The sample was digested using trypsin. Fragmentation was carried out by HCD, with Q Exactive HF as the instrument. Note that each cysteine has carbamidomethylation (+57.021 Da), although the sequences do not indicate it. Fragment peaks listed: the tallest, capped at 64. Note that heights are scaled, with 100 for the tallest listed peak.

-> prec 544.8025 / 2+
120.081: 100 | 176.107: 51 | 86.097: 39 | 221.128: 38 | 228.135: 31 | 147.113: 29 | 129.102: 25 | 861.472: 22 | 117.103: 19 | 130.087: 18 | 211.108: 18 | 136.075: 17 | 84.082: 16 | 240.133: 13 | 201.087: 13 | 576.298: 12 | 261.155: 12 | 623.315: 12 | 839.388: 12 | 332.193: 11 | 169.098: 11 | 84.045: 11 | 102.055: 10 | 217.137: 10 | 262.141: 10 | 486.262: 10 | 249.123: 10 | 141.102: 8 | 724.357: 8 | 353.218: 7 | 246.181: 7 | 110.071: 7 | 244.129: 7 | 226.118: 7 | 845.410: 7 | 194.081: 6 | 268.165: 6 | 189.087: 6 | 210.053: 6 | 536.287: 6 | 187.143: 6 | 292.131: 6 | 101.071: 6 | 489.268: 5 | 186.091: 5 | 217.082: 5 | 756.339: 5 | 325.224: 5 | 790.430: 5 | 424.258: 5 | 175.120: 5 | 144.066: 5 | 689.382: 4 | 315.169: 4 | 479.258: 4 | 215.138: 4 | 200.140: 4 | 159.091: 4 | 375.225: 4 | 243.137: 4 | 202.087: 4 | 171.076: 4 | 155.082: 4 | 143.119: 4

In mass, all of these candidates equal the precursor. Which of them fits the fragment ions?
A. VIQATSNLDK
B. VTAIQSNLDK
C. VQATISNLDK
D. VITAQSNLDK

C, namely VQATISNLDK.

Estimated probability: 0.99
Peak assignments:
84.05,immonium Q-NH3
84.08,immonium K-NH3
86.10,immonium L/I
101.07,immonium Q
129.10,y1-H2O
130.09,y1-NH3
147.11,y1
200.14,a2
211.11,b2-NH3
228.14,b2
244.13,y2-H2O
262.14,y2
315.17,internal ISN
375.23,y3
486.26,y9-H2O²⁺
489.27,y4
536.29,parent-NH3²⁺
576.30,y5
689.38,y6
790.43,y7
861.47,y8